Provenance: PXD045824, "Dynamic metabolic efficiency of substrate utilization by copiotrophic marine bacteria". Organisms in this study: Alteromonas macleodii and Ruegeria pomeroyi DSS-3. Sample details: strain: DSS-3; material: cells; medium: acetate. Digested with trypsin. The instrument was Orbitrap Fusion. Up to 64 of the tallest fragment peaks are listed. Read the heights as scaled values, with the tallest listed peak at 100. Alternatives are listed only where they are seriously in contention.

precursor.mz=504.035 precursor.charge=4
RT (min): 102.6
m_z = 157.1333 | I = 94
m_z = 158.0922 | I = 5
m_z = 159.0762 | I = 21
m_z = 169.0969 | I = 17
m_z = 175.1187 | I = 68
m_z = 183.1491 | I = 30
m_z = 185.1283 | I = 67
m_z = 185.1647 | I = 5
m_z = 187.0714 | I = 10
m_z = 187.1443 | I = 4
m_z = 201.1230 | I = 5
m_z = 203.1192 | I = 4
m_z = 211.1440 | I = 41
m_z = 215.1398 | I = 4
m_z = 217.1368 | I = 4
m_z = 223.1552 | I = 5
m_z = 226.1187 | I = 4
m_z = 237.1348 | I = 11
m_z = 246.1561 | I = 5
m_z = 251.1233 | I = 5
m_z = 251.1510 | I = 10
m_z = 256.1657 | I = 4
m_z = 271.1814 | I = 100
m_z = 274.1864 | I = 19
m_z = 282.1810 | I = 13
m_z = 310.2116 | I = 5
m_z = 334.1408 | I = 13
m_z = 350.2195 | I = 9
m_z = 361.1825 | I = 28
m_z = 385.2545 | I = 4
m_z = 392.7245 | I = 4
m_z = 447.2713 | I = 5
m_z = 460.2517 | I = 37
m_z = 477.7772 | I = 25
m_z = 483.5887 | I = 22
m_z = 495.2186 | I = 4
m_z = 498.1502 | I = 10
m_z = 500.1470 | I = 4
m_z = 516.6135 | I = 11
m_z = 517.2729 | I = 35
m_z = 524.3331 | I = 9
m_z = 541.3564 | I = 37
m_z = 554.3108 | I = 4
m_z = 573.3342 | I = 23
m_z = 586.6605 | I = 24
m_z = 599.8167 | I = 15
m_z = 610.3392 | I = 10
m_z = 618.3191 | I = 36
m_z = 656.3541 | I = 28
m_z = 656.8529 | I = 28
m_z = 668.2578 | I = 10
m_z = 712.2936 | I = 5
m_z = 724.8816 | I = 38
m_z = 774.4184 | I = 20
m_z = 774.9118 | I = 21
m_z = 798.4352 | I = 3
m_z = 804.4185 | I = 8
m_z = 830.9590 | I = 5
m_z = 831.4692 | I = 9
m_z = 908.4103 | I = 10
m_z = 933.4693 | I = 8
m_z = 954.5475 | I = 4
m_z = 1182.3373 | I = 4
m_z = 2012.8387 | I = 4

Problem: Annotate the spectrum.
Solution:
175.1187,y1 +R
541.3564,y4 +PIR
271.1814,y4^2+
392.7245,y7^2+ +GAD
954.5475,y9 +GL
477.7772,y9^2+
599.8167,y11^2+ +ED
656.3541,y12^2+ +L
724.8816,y13^2+ +H
483.5887,y13^3+
774.4184,y14^2+ +V
516.6135,y14^3+
830.9590,y15^2+ +L
554.3108,y15^3+
586.6605,y16^3+ +P
610.3392,y17^3+ +A
185.1283,b2 +AL
256.1657,b3 +A
158.0922,y1-NH3
524.3331,y4-NH3
157.1333,a2
159.0762,internal AD-CO
169.0969,internal AP
183.1491,internal PL-CO
187.0714,internal AD
211.1440,internal PL
223.1552,internal HL-CO
237.1348,internal VH
251.1510,internal HL
282.1810,internal LAP
310.2116,internal PLV
350.2195,internal LVH
447.2713,internal PLVH
495.2186,internal HLED
656.8529,y12^2+ M+1

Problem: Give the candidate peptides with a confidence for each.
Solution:
1. ALAPLVHLEDGLGADPIRR (0.99)

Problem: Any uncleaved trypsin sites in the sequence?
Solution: 1, located after R18.

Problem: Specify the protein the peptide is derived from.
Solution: PolyA polymerase family protein (SPO0026, Q5LWH5, Ruegeria pomeroyi), residues 243 to 261.